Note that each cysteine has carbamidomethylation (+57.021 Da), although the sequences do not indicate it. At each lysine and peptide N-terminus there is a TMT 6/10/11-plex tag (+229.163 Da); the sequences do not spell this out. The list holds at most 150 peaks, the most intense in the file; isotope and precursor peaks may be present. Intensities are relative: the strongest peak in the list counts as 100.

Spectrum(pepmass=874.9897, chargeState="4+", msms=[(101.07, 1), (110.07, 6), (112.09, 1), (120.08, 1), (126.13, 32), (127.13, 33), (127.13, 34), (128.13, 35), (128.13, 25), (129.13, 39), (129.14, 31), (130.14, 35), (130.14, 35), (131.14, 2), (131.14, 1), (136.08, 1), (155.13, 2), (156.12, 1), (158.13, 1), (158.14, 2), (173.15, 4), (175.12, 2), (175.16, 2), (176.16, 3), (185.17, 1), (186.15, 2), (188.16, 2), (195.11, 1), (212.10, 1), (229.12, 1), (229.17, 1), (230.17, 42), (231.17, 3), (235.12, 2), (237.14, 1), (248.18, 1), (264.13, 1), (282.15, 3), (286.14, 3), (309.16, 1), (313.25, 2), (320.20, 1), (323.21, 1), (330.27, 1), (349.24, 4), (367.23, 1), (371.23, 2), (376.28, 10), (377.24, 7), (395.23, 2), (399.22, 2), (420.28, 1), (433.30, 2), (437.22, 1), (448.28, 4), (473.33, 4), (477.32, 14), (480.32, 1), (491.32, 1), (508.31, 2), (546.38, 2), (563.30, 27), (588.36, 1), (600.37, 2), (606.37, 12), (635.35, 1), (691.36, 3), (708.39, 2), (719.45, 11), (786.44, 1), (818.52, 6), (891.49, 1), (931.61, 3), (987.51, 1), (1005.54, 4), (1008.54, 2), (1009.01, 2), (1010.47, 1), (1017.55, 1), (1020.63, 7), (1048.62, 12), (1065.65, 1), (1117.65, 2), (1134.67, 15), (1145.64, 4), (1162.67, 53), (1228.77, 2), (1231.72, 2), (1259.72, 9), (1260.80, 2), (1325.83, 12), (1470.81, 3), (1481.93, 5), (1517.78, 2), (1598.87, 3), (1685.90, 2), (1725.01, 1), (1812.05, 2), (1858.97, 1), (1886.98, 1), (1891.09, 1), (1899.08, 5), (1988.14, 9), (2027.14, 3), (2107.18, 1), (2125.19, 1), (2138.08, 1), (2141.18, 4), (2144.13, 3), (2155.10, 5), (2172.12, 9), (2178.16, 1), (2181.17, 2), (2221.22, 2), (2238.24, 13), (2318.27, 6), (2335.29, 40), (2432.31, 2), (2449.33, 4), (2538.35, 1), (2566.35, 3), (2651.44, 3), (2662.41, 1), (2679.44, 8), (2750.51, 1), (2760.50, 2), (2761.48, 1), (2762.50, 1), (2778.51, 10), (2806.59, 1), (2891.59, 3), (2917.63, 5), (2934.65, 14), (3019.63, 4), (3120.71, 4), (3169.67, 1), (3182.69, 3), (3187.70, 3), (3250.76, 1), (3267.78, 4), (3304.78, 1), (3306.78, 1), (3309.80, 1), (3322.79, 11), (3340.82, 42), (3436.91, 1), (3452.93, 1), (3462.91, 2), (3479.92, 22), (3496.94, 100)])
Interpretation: FADQKNPPNQSSNERPPSLLVIETK - high
Mods: only the fixed ones; Chemical formula: C146[13C]12H257N38[15N]3O47; Cleavages seen: 22 of 24; From protein: U2 snRNP-associated SURP motif-containing protein (U2SURP, O15042); Protein positions: 164-188; Protein's organism: Homo sapiens; Residues whose order the peaks leave open: P17-L19
Peak assignments:
- 376.28: y1
- 477.32: y2
- 606.37: y3
- 719.45: y4
- 818.52: y5
- 931.61: y6
- 1228.77: y9
- 1325.83: y10
- 1481.93: y11
- 1725.01: y13
- 1812.05: y14
- 1899.08: y15
- 2027.14: y16
- 2141.18: y17
- 2238.24: y18
- 2335.29: y19
- 2449.33: y20
- 2806.59: y21
- 2934.65: y22
- 3120.71: y24
- 377.24: b1
- 448.28: b2
- 563.30: b3
- 691.36: b4
- 1048.62: b5
- 1162.67: b6
- 1259.72: b7
- 1470.81: b9
- 1598.87: b10
- 1685.90: b11
- 1886.98: b13
- 2172.12: b15
- 2566.35: b19
- 2679.44: b20
- 2778.51: b21
- 2891.59: b22
- 588.36: y3-H2O
- 2221.22: y18-NH3
- 2318.27: y19-NH3
- 2432.31: y20-NH3
- 2917.63: y22-NH3
- 1145.64: b6-NH3
- 2155.10: b15-NH3
- 2662.41: b20-NH3
- 2760.50: b21-H2O
- 349.24: a1
- 420.28: a2
- 1020.63: a5
- 1134.67: a6
- 1231.72: a7
- 2144.13: a15
- 2538.35: a19
- 2651.44: a20
- 2750.51: a21
- 3496.94: p
- 195.11: PP internal
- 212.10: NP internal
- 264.13: PPS-H2O internal
- 282.15: PPS internal
- 309.16: NPP internal
- 395.23: PPSL internal
- 437.22: PPNQ internal
- 508.31: PPSLL internal
- 600.37: QKN internal
- 101.07: Q immonium
- 112.09: R-NH3 immonium
- 120.08: F immonium
- 230.17: cleaved tag
- 126.13: reporter ion
- 127.13: reporter ion
- 127.13: reporter ion
- 128.13: reporter ion
- 128.13: reporter ion
- 129.13: reporter ion
- 129.14: reporter ion
- 130.14: reporter ion
- 130.14: reporter ion
- 131.14: reporter ion
- 131.14: reporter ion
- 231.17: cleaved tag iso1
- 2761.48: b21-H2O iso1
- 2762.50: b21-H2O iso2

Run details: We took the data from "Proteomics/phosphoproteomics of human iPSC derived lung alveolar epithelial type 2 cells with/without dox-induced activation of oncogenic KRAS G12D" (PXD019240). Source species: Homo sapiens. Recorded for this sample: strain: iPSC line with NKX2-1 GFP and SFTPC tdTomato reporters; material: iPSC-derived alveolar epithelial type 2 cells; genotype: doxycycline-inducible KRAS G12D in AAVS1; extract: whole proteome; tmt mix: doxycycline vs vehicle. Protease: trypsin. The peptides were measured on Q Exactive HF-X. Charge deconvolution was applied to those fragments whose charge was readable.